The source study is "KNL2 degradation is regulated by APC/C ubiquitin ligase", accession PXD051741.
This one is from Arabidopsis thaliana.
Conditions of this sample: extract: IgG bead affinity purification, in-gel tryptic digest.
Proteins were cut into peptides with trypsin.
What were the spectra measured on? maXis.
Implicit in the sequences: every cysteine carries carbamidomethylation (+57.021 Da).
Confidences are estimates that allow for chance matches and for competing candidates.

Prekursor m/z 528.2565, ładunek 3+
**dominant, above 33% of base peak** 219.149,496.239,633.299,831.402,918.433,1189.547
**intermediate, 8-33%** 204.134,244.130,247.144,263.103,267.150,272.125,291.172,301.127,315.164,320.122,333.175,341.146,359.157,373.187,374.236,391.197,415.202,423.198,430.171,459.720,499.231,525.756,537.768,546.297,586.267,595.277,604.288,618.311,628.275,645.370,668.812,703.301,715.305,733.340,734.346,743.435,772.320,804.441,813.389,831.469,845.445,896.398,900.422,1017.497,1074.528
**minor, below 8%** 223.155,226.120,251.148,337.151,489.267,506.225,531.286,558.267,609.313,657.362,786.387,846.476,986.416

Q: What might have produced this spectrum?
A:
- VFFN[Deamidated]GVSPTHYEGK [0.99]

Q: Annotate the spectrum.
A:
ion	m/z
y2+	204.13
a2+	219.15
int(GVS-H2O)	226.12
int(GVS)	244.13
b2+	247.14
int(FN[Deamidated])	263.10
int(N[Deamidated]GV)	272.13
int(HY)	301.13
y3-H2O+	315.16
int(FN[Deamidated]G)	320.12
y3+	333.18
int(N[Deamidated]GVS)	359.16
int(SPTH)	423.20
int(HYE)	430.17
y8++	459.72
y4+	496.24
int(PTHY)	499.23
y10++	537.77
y11-H2O++	586.27
y11++	595.28
int(PTHYE)	628.28
y5+	633.30
y12++	668.81
y13-H2O++	733.34
y6+	734.35
y7-H2O+	813.39
y7+	831.40
y8-H2O+	900.42
y8+	918.43
y9+	1017.50
y10+	1074.53
y11+	1189.55

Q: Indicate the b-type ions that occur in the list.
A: b2.

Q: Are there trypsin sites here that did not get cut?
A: Missed sites: 0.

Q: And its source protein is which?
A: Protein trichome birefringence-like 39 (TBL39, Q9SIN2), residues 259 to 272; number of other genes with the same peptide: 3.

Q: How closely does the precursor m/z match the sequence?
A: m/z (calc) = 528.2561; error = +0.8 ppm.